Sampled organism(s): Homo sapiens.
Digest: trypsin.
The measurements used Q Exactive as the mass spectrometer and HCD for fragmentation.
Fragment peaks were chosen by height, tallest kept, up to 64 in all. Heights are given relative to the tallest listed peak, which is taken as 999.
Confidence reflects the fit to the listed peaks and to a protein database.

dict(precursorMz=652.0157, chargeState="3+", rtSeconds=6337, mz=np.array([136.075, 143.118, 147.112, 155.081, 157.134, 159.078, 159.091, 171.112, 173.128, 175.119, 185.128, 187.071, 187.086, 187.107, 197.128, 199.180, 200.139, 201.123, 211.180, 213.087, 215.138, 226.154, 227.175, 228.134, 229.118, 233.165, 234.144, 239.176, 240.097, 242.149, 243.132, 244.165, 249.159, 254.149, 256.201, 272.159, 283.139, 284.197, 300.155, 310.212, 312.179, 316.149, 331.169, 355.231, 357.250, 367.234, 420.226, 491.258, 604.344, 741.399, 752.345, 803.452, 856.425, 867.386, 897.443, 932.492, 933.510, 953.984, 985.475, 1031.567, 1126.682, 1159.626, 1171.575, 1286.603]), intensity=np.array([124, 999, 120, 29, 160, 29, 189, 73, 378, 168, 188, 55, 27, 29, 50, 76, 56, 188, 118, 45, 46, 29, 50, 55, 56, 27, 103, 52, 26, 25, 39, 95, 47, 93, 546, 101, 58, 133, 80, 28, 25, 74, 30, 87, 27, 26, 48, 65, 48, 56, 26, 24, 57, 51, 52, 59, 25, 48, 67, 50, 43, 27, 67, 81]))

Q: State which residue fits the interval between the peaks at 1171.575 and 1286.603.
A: Observed difference: 115.028. Matching residue: aspartate (D). Residue mass: 115.027.

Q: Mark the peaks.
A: a1 at 143.118; y1 at 147.112; IA-CO internal at 157.134; imm W at 159.091; b1 at 171.112; LS-CO internal at 173.128; IA internal at 185.128; SV internal at 187.107; LS internal at 201.123; ID internal at 229.118; y2 at 234.144; ALS-H2O internal at 254.149; a2 at 256.201; ALS internal at 272.159; b2 at 284.197; SID internal at 316.149; b3 at 355.231; y3 at 420.226; y4 at 491.258; y5 at 604.344; y6 at 741.399; y7 at 856.425; y8 at 985.475; y10 at 1171.575; y11 at 1286.603

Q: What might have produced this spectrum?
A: [+57.0215]-LIALSIDSVEDHLAWSK (prob. 90%)

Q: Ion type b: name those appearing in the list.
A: b1, b2 and b3.